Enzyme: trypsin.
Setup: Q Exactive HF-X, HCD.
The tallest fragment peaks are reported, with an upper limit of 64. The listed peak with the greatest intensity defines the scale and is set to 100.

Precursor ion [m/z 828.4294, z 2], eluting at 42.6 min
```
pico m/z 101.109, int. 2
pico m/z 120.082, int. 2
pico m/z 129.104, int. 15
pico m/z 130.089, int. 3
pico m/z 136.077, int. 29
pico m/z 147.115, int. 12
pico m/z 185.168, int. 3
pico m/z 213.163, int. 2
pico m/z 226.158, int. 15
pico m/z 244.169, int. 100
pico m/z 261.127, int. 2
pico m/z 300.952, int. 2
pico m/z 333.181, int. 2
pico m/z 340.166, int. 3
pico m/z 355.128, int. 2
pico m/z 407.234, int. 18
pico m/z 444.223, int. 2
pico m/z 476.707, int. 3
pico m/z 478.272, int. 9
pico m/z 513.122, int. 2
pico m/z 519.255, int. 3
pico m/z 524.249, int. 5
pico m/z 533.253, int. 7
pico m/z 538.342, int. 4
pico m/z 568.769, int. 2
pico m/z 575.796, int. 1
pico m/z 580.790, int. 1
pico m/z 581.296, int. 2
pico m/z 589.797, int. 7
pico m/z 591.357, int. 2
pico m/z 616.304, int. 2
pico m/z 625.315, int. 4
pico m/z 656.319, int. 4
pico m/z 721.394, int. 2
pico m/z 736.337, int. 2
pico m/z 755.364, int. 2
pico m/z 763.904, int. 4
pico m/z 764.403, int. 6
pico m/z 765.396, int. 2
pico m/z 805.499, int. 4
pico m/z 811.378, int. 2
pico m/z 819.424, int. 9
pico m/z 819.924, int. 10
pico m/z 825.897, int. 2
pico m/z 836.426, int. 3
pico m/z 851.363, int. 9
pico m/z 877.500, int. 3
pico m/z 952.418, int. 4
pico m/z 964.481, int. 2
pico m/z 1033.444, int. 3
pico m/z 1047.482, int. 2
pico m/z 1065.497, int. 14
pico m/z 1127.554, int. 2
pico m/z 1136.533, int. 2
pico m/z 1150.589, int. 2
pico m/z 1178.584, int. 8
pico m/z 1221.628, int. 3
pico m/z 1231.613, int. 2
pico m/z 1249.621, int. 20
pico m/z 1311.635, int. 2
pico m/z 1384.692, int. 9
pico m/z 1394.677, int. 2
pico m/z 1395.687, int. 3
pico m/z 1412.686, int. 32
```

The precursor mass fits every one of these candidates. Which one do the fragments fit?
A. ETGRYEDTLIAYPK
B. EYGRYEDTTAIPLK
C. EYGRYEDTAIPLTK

A: ETGRYEDTLIAYPK.

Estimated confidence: 99%
Annotated peaks:
ion	m/z
Imm-K	101.11
y1-18	129.10
y1-17	130.09
Imm-Y	136.08
y1	147.12
y2-18	226.16
y2	244.17
int. YP	261.13
y3	407.23
b4	444.22
b8^2	476.71
y4	478.27
b9-18^2	524.25
b9^2	533.25
b10-18^2	580.79
b10-18^2 isotope	581.30
b10^2	589.80
y5	591.36
b11-18^2	616.30
b11^2	625.32
b6	736.34
y13^2	763.90
y13^2 isotope	764.40
y7	805.50
precursor-18^2	819.42
precursor-18^2 isotope	819.92
b7	851.36
b8	952.42
b9-18	1047.48
b9	1065.50
a10	1150.59
b10	1178.58
a11	1221.63
b11-18	1231.61
b11	1249.62
a12	1384.69
b12-18	1394.68
b12-18 isotope	1395.69
b12	1412.69